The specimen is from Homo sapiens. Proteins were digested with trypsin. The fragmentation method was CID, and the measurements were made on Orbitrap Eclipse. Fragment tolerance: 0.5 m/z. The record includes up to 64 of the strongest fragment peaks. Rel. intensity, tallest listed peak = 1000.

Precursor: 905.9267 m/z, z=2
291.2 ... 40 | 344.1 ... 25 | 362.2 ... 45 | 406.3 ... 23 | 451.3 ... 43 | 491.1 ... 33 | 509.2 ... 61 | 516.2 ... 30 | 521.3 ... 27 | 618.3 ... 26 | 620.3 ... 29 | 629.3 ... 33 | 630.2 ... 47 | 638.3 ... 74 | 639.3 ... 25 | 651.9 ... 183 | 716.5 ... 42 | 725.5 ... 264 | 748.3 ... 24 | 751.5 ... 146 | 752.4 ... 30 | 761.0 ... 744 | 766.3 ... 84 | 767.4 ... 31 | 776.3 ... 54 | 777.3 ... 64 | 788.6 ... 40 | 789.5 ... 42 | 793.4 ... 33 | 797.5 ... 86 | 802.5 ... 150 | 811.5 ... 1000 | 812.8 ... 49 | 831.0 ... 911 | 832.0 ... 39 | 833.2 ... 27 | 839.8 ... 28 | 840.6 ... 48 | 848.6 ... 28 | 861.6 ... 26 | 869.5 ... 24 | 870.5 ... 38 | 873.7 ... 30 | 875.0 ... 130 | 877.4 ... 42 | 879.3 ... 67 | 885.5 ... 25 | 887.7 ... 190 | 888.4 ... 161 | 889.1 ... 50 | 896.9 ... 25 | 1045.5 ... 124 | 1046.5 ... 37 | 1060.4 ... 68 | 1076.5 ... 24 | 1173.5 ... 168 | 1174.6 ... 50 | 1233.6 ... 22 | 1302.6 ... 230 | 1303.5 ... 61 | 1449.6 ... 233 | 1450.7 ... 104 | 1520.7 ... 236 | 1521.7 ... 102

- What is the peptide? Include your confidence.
  (tmtpro)-TDTEFFQEFATGN
Estimated confidence: 99%

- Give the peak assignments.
  y_3	291.2
y_4-H2O	344.1
y_4	362.2
b_1	406.3
y_5-H2O	491.1
y_5	509.2
b_2	521.3
y_6-H2O	620.3
y_6	638.3
y_6 13C	639.3
y_7-H2O	748.3
b_4	751.5
b_4 13C	752.4
y_7	766.3
y_7 13C	767.4
a_5	870.5
prec-H2O^2	896.9
b_6	1045.5
b_6 13C	1046.5
y_9	1060.4
b_7	1173.5
b_7 13C	1174.6
b_8	1302.6
b_8 13C	1303.5
b_9	1449.6
b_9 13C	1450.7
b_10	1520.7
b_10 13C	1521.7

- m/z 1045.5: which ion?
  The peak at m/z 1045.5 comes from b_6, that is, the first 6 residues (TDTEFF), charge 1+.